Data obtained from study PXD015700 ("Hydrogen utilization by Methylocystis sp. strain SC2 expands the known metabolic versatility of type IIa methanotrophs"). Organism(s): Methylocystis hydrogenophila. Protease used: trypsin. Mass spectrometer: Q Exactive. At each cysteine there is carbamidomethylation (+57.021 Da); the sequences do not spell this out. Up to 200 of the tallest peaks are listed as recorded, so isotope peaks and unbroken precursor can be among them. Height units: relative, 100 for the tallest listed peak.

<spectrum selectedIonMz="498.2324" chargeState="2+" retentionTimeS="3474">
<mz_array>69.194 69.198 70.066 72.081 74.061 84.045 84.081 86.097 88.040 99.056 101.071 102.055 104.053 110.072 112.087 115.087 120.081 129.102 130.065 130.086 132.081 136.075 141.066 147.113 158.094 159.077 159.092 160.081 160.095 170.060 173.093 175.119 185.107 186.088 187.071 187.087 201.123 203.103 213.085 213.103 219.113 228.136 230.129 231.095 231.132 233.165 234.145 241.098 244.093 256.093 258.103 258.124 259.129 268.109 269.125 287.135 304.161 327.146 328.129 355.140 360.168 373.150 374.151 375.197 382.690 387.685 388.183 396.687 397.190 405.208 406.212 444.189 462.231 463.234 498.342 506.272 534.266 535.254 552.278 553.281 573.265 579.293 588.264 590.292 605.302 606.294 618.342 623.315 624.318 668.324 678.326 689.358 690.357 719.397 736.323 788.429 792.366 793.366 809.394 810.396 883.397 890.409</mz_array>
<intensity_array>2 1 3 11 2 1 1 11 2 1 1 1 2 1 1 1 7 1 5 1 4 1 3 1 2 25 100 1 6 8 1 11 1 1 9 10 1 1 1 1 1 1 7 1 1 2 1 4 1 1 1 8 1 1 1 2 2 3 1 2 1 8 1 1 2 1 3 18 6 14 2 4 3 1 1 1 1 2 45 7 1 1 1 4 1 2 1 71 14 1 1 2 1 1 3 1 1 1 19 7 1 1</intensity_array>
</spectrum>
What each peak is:
T immonium 74.061
E-H2O immonium 84.045
a1 88.040
E immonium 102.055
R-NH3 immonium 112.087
F immonium 120.081
y1-NH3 158.094
a2 159.077
W immonium 159.092
a2 M+1 160.081
W immonium M+1 160.095
y1 175.119
b2 187.071
int TE-CO 203.103
int TE-H2O 213.085
int AF 219.113
int AW-CO 230.129
int TE 231.095
int AW-CO M+1 231.132
int AW 258.124
int AW M+1 259.129
y2-NH3 287.135
y2 304.161
b3-H2O 355.140
b3 373.150
b3 M+1 374.151
y3-NH3 388.183
y6-NH3++ 396.687
y6-NH3++ M+1 397.190
y3 405.208
y3 M+1 406.212
b4 444.189
y4-H2O 534.266
y4-NH3 535.254
y4 552.278
y4 M+1 553.281
y5-H2O 605.302
y5-NH3 606.294
y5 623.315
y5 M+1 624.318
y6-NH3 792.366
y6-NH3 M+1 793.366
y6 809.394
y6 M+1 810.396
Best hit: DAWAFTER
Probability: 0.99
PTMs: none | Elemental formula: C45H62N12O14 | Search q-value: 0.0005 | Measured neutral mass: 994.450 Da | Residues the ladder does not order: D1-A2